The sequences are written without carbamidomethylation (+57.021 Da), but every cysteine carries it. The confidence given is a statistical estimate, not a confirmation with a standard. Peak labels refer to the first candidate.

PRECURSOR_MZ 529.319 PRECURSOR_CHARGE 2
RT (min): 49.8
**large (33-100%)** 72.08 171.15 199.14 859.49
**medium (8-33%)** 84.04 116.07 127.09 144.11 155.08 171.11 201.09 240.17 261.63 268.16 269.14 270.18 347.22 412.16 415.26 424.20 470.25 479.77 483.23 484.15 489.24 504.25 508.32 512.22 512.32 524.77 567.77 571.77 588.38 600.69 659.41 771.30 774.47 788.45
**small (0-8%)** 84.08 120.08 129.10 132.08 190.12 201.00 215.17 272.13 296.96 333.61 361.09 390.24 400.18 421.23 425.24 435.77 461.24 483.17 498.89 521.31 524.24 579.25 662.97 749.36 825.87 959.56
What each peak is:
mz,ion
347.22,y3
588.38,y6
659.41,y7
788.45,y8
859.49,y9
479.77,y10^2
199.14,b2
270.18,b3
470.25,b5
129.10,y1-18
171.15,a2
171.11,internal-VA
201.09,internal-AE
272.13,internal-AEA
72.08,imm. V
84.04,imm. E-18
84.08,imm. K-17
Match: VVAEAAGLSLK
How sure: confident
Modifications: none | Theoretical neutral mass: 1056.6179 Da | Explained intensity: 53% | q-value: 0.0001 | Source protein: DNA topoisomerase 1 (topA, I3R2A8) | Protein positions: 423-433 | Taxon: Haloferax mediterranei | Precursor neutral mass: 1056.623 Da

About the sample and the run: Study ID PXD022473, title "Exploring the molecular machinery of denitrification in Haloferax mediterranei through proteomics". The sample under study is from Haloferax mediterranei ATCC 33500. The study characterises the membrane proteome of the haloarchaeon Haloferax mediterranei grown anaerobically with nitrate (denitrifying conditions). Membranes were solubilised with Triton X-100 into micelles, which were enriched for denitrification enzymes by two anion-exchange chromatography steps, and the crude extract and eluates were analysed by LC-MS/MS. Sample details: strain: R-4 (ATCC 33500); material: membrane fraction (detergent micelles); genotype: wild type; treatment: anaerobic with 50 mM nitrate (denitrifying); time: 6 days anaerobic incubation; medium: 20% salt water with 0.5% yeast extract; extract: Triton X-100 solubilised membrane proteins; method: reversed-phase peptide LC, positive ESI QTOF, Auto MS/MS. Peptides were generated by digestion with trypsin. Frag. method: CID.